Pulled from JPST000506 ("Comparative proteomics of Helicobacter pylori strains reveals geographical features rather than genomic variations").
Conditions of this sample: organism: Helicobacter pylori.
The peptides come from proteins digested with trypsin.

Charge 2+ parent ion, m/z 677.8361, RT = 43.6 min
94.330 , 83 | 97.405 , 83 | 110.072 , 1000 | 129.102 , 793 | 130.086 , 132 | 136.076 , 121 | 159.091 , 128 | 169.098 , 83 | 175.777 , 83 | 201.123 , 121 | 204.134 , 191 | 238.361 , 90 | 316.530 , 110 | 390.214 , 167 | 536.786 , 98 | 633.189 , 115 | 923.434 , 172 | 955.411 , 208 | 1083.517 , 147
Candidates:
- TGIKGESEYWGK - 90%
Formula: C61H91N15O20
Calculated monoisotopic mass: 1353.6565 Da
Error: +0.9 ppm
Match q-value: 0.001
Protein: Thioredoxin reductase (trxB, P56431)
Position in protein: 117-128
Residues whose order the peaks leave open: T1-I3, G5-Y9, G11-K12
Fragment assignments:
204.13: y2
390.21: y3
955.41: y8
1083.52: y9
129.10: y1-H2O
130.09: y1-NH3
136.08: imm Y
159.09: imm W